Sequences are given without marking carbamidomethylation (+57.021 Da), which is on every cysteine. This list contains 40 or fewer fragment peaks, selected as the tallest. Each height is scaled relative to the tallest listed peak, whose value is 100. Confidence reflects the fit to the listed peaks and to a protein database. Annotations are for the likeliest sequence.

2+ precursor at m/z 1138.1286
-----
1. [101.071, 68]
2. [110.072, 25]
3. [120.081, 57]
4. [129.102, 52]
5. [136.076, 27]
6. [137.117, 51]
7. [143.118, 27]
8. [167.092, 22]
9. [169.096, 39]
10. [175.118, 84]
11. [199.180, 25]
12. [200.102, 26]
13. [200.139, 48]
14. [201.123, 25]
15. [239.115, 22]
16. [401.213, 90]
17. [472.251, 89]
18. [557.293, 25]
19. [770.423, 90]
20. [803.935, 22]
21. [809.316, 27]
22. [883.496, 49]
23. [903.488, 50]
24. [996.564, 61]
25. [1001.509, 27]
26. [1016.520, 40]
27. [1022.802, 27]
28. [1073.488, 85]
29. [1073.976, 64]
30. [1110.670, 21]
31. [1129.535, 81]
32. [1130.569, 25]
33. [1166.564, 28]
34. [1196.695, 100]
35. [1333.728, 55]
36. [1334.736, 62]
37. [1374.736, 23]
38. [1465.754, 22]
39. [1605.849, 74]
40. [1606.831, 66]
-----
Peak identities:
y1 +R 175.118
y3 +PE 401.213
y4 +A 472.251
y7 +ANI 770.423
y8 +I 883.496
y9 +L 996.564
y11 +SI 1196.695
y16 1605.849
y18++ +SL 903.488
b5 557.293
b12 1166.564
y20-NH3++ 1016.520
b14-H2O 1374.736
a2 199.180
internal AP 169.096
internal SL 201.123
immonium Q 101.071
immonium H 110.072
Best match: LLQDSLGGSAHSILIANIAPER
Assignment confidence: 99%
Intensity explained: 52%; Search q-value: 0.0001; Protein match: Kinesin-like protein KIF22 (KIF22, Q14807); Organism: Homo sapiens; Stretches of unproven order: L1-D4, G7-H11, A16-I18, P20-E21

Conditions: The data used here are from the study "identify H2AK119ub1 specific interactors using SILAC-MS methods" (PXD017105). Material from Homo sapiens was analysed. SILAC-labelled 293T nuclear extract; pull-down with biotinylated H2A or H2AK119ub1 mononucleosomes on streptavidin beads; light and heavy eluates combined, in-gel digested; nano-LC-MS/MS on Easy nLC 1000 with Q Exactive. Sample details: strain: HEK293T; material: nuclear extract pull-down; extract: mononucleosome pull-down, in-gel digest; bait: H2AK119ub1 mononucleosome and unmodified H2A mononucleosome mixed. Digestion protease: trypsin. Instrument: Q Exactive (fragmentation by HCD).